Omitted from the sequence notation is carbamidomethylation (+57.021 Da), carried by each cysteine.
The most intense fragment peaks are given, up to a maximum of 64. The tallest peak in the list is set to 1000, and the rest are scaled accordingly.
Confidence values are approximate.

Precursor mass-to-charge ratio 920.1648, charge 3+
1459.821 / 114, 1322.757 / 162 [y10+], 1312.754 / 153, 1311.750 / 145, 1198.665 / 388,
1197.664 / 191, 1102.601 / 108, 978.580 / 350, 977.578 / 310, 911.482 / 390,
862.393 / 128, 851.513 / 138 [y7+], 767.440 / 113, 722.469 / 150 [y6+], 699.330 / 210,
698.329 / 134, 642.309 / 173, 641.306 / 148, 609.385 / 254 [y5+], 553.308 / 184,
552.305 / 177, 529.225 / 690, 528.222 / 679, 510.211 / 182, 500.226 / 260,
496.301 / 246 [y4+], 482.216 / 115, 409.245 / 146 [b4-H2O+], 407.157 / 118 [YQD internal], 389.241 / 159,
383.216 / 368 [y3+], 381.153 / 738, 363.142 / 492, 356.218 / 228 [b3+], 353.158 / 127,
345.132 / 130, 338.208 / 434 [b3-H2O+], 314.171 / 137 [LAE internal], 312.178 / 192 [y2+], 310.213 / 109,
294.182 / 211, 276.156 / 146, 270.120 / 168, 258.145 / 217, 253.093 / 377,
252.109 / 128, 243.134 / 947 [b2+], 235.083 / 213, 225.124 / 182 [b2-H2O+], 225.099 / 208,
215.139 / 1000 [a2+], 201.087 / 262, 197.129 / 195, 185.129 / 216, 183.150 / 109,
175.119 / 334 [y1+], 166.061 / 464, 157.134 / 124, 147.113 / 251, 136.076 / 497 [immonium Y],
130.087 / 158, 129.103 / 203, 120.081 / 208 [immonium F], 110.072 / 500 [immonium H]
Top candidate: ELLAEYQDLTFLTK(gg)QEILLAHR
Reliability: 0.90
Next best: none
Monoisotopic mass: 2757.4701 Da
Explained intensity: 37%
Species: Homo sapiens

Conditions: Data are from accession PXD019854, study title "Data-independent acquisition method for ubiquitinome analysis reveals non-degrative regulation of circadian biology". Organism(s): Homo sapiens. Experimental condition: strain: U2OS; material: cells; treatment: MG132 (proteasome inhibitor); dose: 10 µM; time: 4 h; medium: DMEM with 10% fetal bovine serum; extract: diGly (K-ε-GG) antibody enrichment; fraction: pool P1. Proteolysis: trypsin. Spectra were recorded on Q Exactive using HCD fragmentation.